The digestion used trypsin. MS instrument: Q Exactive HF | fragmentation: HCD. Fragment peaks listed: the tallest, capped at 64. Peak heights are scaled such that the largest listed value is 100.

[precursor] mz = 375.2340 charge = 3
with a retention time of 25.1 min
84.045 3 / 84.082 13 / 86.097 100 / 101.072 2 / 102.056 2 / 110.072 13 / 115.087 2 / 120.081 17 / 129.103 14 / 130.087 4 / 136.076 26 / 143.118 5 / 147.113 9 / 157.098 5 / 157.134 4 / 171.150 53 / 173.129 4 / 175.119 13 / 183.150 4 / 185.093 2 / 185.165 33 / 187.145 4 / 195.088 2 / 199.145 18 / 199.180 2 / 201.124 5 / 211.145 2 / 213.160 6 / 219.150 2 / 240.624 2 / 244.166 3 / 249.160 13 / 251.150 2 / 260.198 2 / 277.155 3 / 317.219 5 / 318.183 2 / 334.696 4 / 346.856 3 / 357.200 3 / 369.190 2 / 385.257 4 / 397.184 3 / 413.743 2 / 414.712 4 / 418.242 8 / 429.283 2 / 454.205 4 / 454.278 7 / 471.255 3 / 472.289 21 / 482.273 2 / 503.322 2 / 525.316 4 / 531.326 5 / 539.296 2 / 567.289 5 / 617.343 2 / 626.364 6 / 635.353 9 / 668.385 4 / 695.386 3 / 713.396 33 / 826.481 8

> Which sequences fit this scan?
VVVISTAHGLK
Estimated probability: 0.99

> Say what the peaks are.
{"y1": 147.113, "y2": 260.198, "y3": 317.219, "y4": 454.278, "y5": 525.316, "y6": 626.364, "y7": 713.396, "y7++": 357.200, "y8": 826.481, "y8++": 413.743, "b2": 199.145, "y1-H2O": 129.103, "y1-NH3": 130.087, "y7-H2O": 695.386, "a2": 171.150, "int. IS-CO": 173.129, "int. VI-CO": 185.165, "int. HG": 195.088, "int. IS": 201.124, "int. VI": 213.160, "int. STAH": 397.184, "Imm-K-NH3": 84.082, "Imm-L/I": 86.097, "Imm-H": 110.072}

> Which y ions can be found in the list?
y1, y2, y3, y4, y5, y6, y7 and y8.

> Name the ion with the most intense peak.
At m/z 86.097 the ion is Imm-L/I, which denotes the immonium ion of leucine or isoleucine.